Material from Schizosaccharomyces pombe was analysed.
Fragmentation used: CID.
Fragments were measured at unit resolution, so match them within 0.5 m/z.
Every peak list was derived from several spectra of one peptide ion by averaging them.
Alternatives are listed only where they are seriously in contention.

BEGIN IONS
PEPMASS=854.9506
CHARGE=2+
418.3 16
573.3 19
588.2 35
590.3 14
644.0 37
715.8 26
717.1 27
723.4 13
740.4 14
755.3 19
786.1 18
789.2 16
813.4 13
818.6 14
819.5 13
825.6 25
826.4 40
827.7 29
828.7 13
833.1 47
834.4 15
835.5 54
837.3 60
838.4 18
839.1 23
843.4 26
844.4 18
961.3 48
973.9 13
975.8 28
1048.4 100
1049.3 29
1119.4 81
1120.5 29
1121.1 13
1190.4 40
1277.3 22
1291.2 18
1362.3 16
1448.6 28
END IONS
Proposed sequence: FLGNSAASIMEGIASIK
Estimated probability: 99%
Modifications: none; Chemical formula: C75H125N19O24S; Share of listed intensity explained: 43%; Source protein: Oxysterol-binding protein homolog C23B6.01c (SPCC23B6.01c, Q9UUA1); Residues: 166-182; Taxon: Schizosaccharomyces pombe; Residues whose order the peaks leave open: F1-L2, G3-S5, I9-M10, G12-K17
Annotated peaks: y6 588.2; y7 717.1; y9 961.3; y10 1048.4; y11 1119.4; y12 1190.4; y15 1448.6; y15-H2O 2+ 715.8; b7-NH3 644.0; y10 M+1 1049.3; y11 M+1 1120.5